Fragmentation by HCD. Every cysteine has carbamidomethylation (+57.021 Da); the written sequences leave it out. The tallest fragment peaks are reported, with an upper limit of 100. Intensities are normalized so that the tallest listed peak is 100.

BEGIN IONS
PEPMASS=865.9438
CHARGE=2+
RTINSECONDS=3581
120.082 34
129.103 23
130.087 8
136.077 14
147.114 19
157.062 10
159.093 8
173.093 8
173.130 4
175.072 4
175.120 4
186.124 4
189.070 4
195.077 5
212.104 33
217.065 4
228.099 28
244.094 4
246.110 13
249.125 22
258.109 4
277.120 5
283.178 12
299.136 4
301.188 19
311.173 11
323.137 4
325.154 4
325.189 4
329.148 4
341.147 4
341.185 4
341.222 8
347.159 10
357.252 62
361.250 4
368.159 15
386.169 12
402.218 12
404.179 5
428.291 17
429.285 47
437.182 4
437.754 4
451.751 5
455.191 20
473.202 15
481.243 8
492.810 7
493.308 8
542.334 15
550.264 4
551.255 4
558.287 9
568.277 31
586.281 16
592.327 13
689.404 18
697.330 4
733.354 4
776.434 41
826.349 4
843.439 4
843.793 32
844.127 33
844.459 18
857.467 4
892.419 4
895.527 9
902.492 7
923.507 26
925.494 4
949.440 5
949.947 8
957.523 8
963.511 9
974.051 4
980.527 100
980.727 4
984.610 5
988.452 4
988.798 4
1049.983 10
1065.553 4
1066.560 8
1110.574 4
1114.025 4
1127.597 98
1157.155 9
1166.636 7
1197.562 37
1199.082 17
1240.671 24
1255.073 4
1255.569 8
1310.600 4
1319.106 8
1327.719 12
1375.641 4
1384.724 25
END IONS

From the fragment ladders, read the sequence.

The precursor, m/z 865.9438 with charge state 2+, has neutral mass 1729.873 Da.

y ions read from the C-terminal end; the starting point is water plus a proton (19.018):
y1 147.114: +128.096 = K
y3 357.252: +210.138 = tentatively L/I + P, order unknown
y4 428.291: +71.039 = A
y5 542.334: +114.043 = N
y6 689.404: +147.070 = F
y7 776.434: +87.030 = S
y8 923.507: +147.073 = F
y9 980.527: +57.020 = G
y10 1127.597: +147.070 = F
y11 1240.671: +113.074 = L/I
y12 1327.719: +87.048 = S
y13 1384.724: +57.005 = G
Gap between the last y ion and the whole peptide (MH+): 346.16 = residues not identified by this step

The b-ion series, read from the N-terminus, with a start of 1.007 (one proton):
b2 175.072: +174.065 = tentatively S + S
b3 246.110: +71.038 = A
b4 347.159: +101.049 = T
b5 404.179: +57.020 = G

Together the steps give (174.065 Da)ATGSLFGFSFNA(210.138 Da)K, with each open stretch written as its mass. L = Leu or Ile.

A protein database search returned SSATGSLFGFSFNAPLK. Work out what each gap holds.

174.065 = SS (calculated 174.064)
210.138 = PL (calculated 210.137)
Peptide mass: 1729.868 Da (calculated).

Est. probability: 0.99
Peaks accounted for:
147.114  y(1)
357.252  y(3)
428.291  y(4)
542.334  y(5)
689.404  y(6)
776.434  y(7)
923.507  y(8)
980.527  y(9)
1127.597  y(10)
1240.671  y(11)
1327.719  y(12)
1384.724  y(13)
175.072  b(2)
246.110  b(3)
347.159  b(4)
404.179  b(5)
129.103  y(1)-H2O
130.087  y(1)-NH3
963.511  y(9)-NH3
1110.574  y(10)-NH3
157.062  b(2)-H2O
228.099  b(3)-H2O
329.148  b(4)-H2O
386.169  b(5)-H2O
473.202  b(6)-H2O
586.281  b(7)-H2O
733.354  b(8)-H2O
173.093  AT internal
120.082  imm. F